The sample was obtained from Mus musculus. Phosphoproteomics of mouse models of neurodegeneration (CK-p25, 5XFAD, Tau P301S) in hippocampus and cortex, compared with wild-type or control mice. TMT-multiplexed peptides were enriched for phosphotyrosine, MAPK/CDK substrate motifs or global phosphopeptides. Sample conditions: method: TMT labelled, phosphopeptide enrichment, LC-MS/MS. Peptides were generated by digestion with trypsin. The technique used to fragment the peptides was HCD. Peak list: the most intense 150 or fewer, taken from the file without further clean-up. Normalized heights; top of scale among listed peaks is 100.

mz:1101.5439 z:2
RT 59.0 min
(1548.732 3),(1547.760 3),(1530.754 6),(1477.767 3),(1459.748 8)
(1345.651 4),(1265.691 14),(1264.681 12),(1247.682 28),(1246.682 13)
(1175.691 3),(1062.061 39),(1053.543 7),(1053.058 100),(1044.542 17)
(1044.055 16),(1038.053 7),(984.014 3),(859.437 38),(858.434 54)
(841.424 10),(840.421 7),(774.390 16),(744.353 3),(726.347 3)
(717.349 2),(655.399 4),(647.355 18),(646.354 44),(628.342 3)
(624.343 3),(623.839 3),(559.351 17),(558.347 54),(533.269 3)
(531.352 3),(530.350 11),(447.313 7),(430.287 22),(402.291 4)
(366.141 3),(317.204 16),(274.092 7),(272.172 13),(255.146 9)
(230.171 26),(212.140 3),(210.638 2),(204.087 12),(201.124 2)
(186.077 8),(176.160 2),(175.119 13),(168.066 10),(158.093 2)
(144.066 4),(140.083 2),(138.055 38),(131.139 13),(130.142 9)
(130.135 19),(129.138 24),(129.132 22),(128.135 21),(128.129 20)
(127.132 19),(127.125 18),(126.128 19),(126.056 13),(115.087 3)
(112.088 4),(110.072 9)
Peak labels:
175.119	y1 +R
272.172	y2 +P
533.269	y5 +SSS
646.354	y6 +L
858.434	y8 +PD
317.204	b1 +(+229.16)-S
430.287	b2 +L
558.347	b3 +Q
655.399	b4 +P
158.093	y1-NH3
255.146	y2-NH3
628.342	y6-H2O
744.353	y7-NH3
840.421	y8-H2O
1246.682	b10-H3PO4
623.839	b10-H3PO4^2
402.291	a2
530.350	a3
112.088	immonium R-NH3
230.171	intact tag
126.128	reporter
127.125	reporter
127.132	reporter
128.129	reporter
128.135	reporter
129.132	reporter
129.138	reporter
130.135	reporter
130.142	reporter
131.139	reporter
531.352	a3 M+1
559.351	b3 M+1
624.343	b10-H3PO4^2 M+1
647.355	y6 M+1
859.437	y8 M+1
What it could be:
* (+229.16)-SLQPPPGRS(+79.97)DPDLSSSPR [0.99]
Mods: a TMT 6/10/11-plex tag on the N-terminus and phosphorylation on S9; Formula: C87[13C]4H150N26[15N]O34P; Precursor error: +2.4 ppm; Share of listed intensity explained: 57%; Precursor neutral mass: 2201.073 Da; Order not fixed by the main ion series: P5-D10, P11-D12